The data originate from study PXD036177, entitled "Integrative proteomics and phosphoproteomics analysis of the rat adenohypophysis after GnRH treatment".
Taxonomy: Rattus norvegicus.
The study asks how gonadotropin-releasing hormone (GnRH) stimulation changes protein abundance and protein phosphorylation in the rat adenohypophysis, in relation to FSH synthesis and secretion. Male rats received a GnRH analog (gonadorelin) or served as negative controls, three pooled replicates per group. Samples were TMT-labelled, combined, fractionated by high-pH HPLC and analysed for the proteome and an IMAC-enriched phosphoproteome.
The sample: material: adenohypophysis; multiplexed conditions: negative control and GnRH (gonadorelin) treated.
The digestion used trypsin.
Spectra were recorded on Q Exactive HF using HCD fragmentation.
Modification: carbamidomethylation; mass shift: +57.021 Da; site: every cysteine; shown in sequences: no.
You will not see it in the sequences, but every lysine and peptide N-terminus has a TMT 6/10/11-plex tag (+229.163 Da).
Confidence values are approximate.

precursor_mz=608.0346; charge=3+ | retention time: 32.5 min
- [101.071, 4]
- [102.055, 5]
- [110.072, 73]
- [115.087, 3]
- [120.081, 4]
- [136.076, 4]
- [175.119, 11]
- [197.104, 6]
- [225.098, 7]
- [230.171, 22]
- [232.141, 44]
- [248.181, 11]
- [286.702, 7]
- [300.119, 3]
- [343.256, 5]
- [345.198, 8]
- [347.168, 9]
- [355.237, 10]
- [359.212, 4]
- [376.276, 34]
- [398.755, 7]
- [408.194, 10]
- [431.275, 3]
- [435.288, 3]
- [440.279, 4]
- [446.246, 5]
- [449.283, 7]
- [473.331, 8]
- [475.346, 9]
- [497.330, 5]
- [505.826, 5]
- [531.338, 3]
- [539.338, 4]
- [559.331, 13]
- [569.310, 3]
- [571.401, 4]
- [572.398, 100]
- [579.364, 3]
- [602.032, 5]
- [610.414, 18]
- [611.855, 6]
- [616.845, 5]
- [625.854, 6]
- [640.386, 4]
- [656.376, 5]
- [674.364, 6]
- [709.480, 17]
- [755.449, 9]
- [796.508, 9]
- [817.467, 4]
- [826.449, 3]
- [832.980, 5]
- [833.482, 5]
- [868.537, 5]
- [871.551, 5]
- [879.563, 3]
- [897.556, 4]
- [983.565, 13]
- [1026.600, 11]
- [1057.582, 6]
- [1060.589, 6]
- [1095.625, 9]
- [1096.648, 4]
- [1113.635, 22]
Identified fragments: 376.276 (y1+), 475.346 (y2+), 572.398 (y3+), 286.702 (y3++), 355.237 (y4++), 398.755 (y5++), 497.330 (b3+), 610.414 (b4+), 709.480 (b5+), 796.508 (b6+), 897.556 (b7+), 1026.600 (b8+), 1113.635 (b9+), 625.854 (b10++), 879.563 (b7-H2O+), 1095.625 (b9-H2O+), 616.845 (b10-H2O++), 602.032 (precursor-H2O+++), 197.104 (internal-SH-CO), 225.098 (internal-SH), 102.055 (Imm-E), 110.072 (Imm-H), 230.171 (cleaved tag)
Peptide: GPLLVSTESHPVK
ID confidence: secure
PTMs: only the fixed ones
Calculated mass: 1821.0766 Da
Precursor error: +3.0 ppm
Bond coverage: 10 of 12
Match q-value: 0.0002
Source protein: Ribosomal RNA-processing protein 7 homolog A (Rrp7a, D4AE65)
Precursor neutral mass: 1821.082 Da
Order taken from the database: G1-L3